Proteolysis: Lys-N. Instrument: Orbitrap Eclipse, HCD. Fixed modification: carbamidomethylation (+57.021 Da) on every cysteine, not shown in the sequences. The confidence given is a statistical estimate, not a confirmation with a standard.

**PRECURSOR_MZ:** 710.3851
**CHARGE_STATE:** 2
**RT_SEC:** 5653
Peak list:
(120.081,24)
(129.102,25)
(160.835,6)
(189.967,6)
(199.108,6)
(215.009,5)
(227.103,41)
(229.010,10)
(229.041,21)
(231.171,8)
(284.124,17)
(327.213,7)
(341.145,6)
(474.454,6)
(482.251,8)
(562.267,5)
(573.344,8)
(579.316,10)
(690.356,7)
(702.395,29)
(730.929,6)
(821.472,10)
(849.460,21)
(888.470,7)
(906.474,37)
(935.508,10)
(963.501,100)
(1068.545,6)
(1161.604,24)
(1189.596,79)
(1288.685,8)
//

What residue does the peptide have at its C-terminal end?
Leucine or isoleucine, i.e. L/I.

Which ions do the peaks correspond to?
231.171: y2
327.213: b3
573.344: b5
702.395: b6
849.460: b7
906.474: b8
963.501: b9
482.251: b9++
1189.596: b11
1288.685: b12
888.470: b8-H2O
935.508: a9
1161.604: a11
199.108: PE-CO internal
227.103: PE internal
284.124: GPE internal
341.145: GGPE internal
120.081: imm F

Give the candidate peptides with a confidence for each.
AVRVFEFGGPEVL, 0.99

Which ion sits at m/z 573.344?
The ion observed at m/z 573.344 is b5. It represents the first 5 residues (AVRVF), charge 1+.

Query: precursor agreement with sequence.
By calculation the m/z is 710.3852, which means an error of -0.1 ppm.

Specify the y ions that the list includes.
y2.

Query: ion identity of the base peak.
The peak at m/z 963.501 belongs to b9, i.e. the first 9 residues (AVRVFEFGG), charge 1+.